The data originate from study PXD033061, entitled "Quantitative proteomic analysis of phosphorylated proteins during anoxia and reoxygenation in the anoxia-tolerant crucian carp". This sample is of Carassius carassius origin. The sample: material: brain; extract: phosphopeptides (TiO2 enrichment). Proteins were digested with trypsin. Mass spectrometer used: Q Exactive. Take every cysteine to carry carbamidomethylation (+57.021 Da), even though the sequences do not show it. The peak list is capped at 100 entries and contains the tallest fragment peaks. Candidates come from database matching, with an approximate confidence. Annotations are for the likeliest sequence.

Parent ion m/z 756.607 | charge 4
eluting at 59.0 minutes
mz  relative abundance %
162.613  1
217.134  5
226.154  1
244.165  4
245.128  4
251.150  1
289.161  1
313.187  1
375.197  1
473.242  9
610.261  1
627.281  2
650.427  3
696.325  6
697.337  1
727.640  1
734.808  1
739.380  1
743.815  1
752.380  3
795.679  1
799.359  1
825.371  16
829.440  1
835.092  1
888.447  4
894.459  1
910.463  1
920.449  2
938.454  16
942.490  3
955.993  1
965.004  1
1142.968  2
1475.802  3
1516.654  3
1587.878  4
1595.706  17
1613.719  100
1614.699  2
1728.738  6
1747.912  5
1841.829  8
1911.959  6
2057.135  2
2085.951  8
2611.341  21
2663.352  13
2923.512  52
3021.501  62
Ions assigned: int PF-CO = 217.134 | int PF = 245.128 | b2 = 251.150 | y3 = 375.197 | y5-NH3 = 610.261 | y5 = 627.281 | b6 = 696.325 | b12-NH3^2+ = 697.337 | b7 = 825.371 | a8 = 910.463 | b8-H2O = 920.449 | b8 = 938.454 | y13 = 1516.654 | y14-H2O = 1595.706 | y14 = 1613.719 | y15 = 1728.738 | y16 = 1841.829 | y18 = 2085.951
Candidate: LHSTEQELPFLDPPASSLCHHHDNNK
Est. probability: 0.90
Modifications: only the fixed ones | Formula: C130H195N39O43S | Monoisotopic mass: 3022.3992 Da | Explained intensity: 48% | Backbone bonds with an ion: 10 of 25 | Residues whose order the peaks leave open: L1-H2, S3-Q6, P9-F10, P14-H21, H22-D23, N24-K26